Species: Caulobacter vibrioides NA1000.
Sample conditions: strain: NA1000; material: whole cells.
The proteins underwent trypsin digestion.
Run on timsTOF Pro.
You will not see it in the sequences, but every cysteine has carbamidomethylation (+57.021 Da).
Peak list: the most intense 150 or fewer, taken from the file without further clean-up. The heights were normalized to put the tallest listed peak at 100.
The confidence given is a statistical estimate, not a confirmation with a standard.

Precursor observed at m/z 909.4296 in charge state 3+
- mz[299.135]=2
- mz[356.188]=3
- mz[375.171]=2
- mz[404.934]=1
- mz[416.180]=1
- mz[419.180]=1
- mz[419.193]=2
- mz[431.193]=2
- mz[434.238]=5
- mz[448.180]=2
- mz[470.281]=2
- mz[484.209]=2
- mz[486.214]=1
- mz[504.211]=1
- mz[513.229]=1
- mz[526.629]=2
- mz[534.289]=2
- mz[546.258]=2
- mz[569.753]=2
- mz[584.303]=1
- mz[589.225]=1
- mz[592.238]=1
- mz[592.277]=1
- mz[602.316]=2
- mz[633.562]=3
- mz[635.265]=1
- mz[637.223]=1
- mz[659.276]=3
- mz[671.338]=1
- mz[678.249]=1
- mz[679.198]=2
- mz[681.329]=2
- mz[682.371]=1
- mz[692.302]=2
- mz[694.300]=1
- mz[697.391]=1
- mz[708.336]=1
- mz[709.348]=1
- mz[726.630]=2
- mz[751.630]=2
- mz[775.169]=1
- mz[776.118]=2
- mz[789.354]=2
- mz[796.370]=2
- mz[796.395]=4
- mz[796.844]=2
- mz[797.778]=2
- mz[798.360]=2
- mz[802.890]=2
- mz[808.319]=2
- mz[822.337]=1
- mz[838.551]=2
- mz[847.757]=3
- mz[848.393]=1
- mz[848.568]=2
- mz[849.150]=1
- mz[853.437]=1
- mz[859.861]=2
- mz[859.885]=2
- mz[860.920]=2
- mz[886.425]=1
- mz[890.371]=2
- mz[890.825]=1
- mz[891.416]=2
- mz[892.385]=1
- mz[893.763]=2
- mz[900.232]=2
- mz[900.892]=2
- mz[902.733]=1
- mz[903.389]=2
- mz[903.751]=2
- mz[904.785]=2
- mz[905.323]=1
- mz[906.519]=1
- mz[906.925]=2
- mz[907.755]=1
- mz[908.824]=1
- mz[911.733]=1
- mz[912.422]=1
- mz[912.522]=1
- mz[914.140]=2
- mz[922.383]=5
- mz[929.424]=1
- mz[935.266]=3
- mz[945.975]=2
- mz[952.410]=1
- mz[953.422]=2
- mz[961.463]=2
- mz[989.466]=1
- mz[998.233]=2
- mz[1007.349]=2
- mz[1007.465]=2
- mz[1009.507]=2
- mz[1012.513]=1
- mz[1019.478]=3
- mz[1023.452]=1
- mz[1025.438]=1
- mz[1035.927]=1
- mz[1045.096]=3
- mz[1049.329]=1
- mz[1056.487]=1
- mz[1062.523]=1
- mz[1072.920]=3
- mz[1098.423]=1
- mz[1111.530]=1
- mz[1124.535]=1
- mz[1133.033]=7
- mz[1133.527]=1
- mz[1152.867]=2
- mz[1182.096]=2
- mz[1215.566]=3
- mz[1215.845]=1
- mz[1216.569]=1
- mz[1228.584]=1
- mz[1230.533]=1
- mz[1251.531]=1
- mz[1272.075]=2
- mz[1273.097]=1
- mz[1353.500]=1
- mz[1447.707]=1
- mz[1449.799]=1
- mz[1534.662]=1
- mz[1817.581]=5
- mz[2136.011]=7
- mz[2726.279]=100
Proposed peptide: ALNYETDTVKGPSVDLTTEGYHCR
Chance of being right: 0.90
Modified residues: only the fixed ones
Molecular formula: C116H180N32O42S
Theoretical neutral mass: 2725.2654 Da
Error: +0.6 ppm
Bonds covered: 9 of 23
Observed mass: 2725.267 Da
Stretches of unproven order: A1-Y4, T6-V9, G11-V14, D15-L16, T18-E19, Y21-R24
Marked peaks: 635.27 [y4]; 692.30 [y5]; 922.38 [y7]; 1023.45 [y8]; 1251.53 [y10]; 796.37 [y14^2]; 2136.01 [y19]; 1133.03 [y20^2]; 1007.47 [b9]; 1124.54 [y20-NH3^2]; 789.35 [b7-H2O]; 890.37 [b8-H2O]; 989.47 [b9-H2O]; 1009.51 [b19-NH3^2]; 903.75 [precursor-NH3^3]; 2726.28 [precursor]; 1133.53 [y20^2+i]